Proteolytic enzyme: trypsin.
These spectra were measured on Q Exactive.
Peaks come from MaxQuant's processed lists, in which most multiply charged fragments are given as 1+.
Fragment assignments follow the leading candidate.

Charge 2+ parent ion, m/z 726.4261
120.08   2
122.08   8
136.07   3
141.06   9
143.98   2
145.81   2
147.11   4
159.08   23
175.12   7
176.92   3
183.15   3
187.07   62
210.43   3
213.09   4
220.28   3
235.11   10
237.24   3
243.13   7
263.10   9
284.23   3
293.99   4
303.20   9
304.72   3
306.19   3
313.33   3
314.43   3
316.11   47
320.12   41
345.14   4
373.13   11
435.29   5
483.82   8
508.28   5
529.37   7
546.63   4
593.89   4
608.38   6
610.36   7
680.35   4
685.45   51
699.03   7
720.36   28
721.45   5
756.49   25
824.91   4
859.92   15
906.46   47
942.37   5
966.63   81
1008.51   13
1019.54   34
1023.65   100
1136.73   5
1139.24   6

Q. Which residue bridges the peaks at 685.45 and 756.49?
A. The interval measures 71.04 and matches alanine (A), residue mass 71.04.

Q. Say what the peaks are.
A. 147.11 y1 +K, 303.20 y3 +GV, 529.37 y5 +LI, 685.45 y7 +GV, 756.49 y8 +A, 435.29 y9++ +L, 966.63 y10 +P, 483.82 y10++, 1023.65 y11 +G, 1136.73 y12 +L, 187.07 b2 +GE, 316.11 b3 +E, 159.08 a2, 243.13 int EL

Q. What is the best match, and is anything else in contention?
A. GEELGPLAGVLIGVK
Reliability: 0.99

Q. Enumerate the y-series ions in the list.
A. y1, y3, y5, y7, y8, y9, y10, y11 and y12.

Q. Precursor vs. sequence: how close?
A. The m/z should be 726.4270 in theory, so the error is -1.3 ppm.